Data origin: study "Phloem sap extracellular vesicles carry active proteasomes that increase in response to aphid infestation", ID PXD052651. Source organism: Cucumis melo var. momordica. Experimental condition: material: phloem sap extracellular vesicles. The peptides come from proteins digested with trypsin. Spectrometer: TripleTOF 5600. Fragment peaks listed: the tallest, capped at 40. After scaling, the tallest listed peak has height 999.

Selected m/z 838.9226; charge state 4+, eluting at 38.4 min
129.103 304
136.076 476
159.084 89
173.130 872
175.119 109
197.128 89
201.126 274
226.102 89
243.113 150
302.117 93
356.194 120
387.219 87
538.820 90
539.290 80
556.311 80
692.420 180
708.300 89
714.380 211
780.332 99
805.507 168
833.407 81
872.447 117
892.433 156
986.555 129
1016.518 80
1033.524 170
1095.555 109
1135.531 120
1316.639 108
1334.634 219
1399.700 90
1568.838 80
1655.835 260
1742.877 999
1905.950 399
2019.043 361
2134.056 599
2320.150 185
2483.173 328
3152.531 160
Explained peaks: y(1) +R (175.119), y(6) (692.420), y(7) +L (805.507), y(9) 2+ +RD (538.820), y(13) (1568.838), y(14) +S (1655.835), y(15) +S (1742.877), y(16) +Y (1905.950), y(17) +L (2019.043), y(18) +D (2134.056), y(19) +W (2320.150), y(20) +Y (2483.173), y(26) (3152.531), b(2) +TV (201.126), b(5) +NQL (556.311), b(9) (1033.524), b(11) +WD (1334.634), b(5)-NH3 (539.290), b(9)-NH3 (1016.518), b(11)-H2O (1316.639), a(2) (173.130), internal NQL (356.194), Y immonium (136.076)
Suggested sequence: TVNQLADKYWDLYSSETFDRDLPGHLLR
Certainty: almost certain, 99%
Next best: none close
Elemental formula: C151H226N40O47
Mass error: +2.6 ppm
Matched intensity: 75%
Bonds covered: 14 of 27
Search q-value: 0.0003
Protein match: Phospholipase D (E5676_scaffold655G001730, A0A5D3E0E7)
Protein positions: 739-766